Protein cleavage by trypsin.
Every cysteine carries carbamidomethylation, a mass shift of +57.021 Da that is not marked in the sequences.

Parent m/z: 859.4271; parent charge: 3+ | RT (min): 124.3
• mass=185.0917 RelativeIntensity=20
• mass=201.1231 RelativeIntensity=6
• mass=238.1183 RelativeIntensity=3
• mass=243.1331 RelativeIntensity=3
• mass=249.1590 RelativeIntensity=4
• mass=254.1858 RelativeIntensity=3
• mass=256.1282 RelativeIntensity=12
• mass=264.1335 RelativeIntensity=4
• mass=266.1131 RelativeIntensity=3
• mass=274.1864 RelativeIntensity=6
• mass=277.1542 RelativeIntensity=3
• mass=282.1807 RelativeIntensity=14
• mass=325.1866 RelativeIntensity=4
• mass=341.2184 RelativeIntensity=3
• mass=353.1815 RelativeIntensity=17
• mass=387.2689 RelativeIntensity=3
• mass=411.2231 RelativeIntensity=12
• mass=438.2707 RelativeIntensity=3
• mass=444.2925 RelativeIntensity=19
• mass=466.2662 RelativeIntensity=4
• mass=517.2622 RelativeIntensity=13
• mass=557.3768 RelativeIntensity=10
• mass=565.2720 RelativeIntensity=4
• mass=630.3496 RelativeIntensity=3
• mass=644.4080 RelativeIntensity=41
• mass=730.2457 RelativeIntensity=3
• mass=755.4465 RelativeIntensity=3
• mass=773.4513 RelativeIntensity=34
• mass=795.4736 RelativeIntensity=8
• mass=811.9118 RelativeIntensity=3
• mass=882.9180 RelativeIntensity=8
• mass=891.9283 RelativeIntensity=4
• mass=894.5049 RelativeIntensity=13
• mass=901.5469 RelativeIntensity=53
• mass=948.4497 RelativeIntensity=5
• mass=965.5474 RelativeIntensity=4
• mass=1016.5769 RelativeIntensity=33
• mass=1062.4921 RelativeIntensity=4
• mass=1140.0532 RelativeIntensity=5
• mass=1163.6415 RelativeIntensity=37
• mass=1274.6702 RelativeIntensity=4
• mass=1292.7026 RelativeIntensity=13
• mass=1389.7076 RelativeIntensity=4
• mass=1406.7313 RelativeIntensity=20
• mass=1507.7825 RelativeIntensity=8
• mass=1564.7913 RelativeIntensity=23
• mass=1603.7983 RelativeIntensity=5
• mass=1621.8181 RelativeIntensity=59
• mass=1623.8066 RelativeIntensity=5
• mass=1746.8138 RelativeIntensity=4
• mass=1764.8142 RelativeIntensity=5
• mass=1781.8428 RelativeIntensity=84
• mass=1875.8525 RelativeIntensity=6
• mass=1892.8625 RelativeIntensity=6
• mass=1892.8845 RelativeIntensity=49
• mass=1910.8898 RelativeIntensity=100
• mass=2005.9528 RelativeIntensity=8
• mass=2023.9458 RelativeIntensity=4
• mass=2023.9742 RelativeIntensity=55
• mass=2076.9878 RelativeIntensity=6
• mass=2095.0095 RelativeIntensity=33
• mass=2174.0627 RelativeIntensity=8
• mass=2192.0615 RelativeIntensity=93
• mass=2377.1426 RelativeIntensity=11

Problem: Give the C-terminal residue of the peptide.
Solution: Arginine [R].

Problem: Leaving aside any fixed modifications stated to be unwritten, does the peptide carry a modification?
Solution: None to report.

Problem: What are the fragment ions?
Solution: 274.1864 y(2)+ | 387.2689 y(3)+ | 444.2925 y(4)+ | 557.3768 y(5)+ | 644.4080 y(6)+ | 773.4513 y(7)+ | 901.5469 y(8)+ | 1016.5769 y(9)+ | 1163.6415 y(10)+ | 1406.7313 y(12)+ | 1507.7825 y(13)+ | 1564.7913 y(14)+ | 1621.8181 y(15)+ | 1781.8428 y(16)+ | 1910.8898 y(17)+ | 2023.9742 y(18)+ | 2095.0095 y(19)+ | 2192.0615 y(20)+ | 1140.0532 y(21)++ | 201.1231 b(2)+ | 755.4465 y(7)-H2O+ | 1274.6702 y(11)-H2O+ | 1389.7076 y(12)-NH3+ | 1603.7983 y(15)-H2O+ | 1764.8142 y(16)-NH3+ | 882.9180 y(16)-NH3++ | 1892.8845 y(17)-H2O+ | 2005.9528 y(18)-H2O+ | 2076.9878 y(19)-H2O+ | 2174.0627 y(20)-H2O+ | 185.0917 PS internal | 238.1183 SPA-H2O internal | 243.1331 IE internal | 256.1282 SPA internal | 282.1807 PAI internal | 353.1815 PSPA internal | 411.2231 PAIE internal | 466.2662 PSPAI internal

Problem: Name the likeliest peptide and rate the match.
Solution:
  SIPSPAIECGGTNEFDKESLGIVR (99%)

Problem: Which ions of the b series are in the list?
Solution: b2.

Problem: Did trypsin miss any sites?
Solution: missed=1; after K17.

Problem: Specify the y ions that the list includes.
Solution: y2, y3, y4, y5, y6, y7, y8, y9, y10, y12, y13, y14, y15, y16, y17, y18, y19, y20 and y21.

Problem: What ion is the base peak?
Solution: That peak, m/z 1910.8898, is y(17)+: the last 17 residues (ECGGTNEFDKESLGIVR), charge 1+.